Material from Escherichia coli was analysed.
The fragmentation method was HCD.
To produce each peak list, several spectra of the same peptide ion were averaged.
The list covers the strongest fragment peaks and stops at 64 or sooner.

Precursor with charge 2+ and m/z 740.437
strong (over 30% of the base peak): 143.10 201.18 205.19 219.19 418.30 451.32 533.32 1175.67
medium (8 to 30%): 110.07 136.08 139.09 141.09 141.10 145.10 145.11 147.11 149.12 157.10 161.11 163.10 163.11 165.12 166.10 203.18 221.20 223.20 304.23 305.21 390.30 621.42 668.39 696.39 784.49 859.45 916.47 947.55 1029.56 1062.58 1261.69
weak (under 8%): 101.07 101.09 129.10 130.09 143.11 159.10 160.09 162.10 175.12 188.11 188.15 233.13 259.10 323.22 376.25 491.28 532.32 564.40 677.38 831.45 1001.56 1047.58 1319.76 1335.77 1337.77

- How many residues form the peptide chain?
  Residue count: 7.

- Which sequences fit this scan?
  (+304.21)-LDYYGLK(+304.21)
Estimated confidence: firm, 99%

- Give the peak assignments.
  [(136.08, "imm. Y"), (305.21, "cleaved tag"), (390.30, "a1"), (418.30, "b1"), (451.32, "y1"), (533.32, "b2"), (564.40, "y2"), (621.42, "y3"), (668.39, "a3"), (696.39, "b3"), (784.49, "y4"), (831.45, "a4"), (859.45, "b4"), (916.47, "b5"), (947.55, "y5"), (1001.56, "a6"), (1029.56, "b6"), (1062.58, "y6")]